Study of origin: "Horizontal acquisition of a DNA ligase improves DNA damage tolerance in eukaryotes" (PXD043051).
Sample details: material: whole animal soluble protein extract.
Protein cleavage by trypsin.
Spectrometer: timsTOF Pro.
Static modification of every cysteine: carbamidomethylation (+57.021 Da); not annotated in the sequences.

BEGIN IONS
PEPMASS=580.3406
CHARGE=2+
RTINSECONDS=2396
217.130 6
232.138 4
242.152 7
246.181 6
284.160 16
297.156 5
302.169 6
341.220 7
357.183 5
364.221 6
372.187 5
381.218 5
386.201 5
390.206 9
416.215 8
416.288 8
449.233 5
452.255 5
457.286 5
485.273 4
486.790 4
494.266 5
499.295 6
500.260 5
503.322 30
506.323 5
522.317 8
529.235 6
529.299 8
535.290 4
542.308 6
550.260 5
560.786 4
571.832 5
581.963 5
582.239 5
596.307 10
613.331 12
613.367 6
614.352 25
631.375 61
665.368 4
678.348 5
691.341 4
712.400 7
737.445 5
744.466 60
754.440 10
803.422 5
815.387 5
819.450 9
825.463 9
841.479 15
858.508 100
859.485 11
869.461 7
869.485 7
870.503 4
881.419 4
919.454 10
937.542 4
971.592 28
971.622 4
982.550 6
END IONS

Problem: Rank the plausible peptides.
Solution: STLNLQSGIVK, very strong, 99%

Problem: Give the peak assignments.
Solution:
858.508 y8
631.375 y6
744.466 y7
503.322 y5
971.592 y9
614.352 y6-NH3
284.160 b3-H2O
841.479 y8-NH3
416.215 b4
529.299 b5
416.288 y4
341.220 internal LNL
242.152 internal LQ
246.181 y2
302.169 b3
613.367 y6-H2O
364.221 y7-NH3++
571.832 precursor-NH3++
386.201 internal LQSG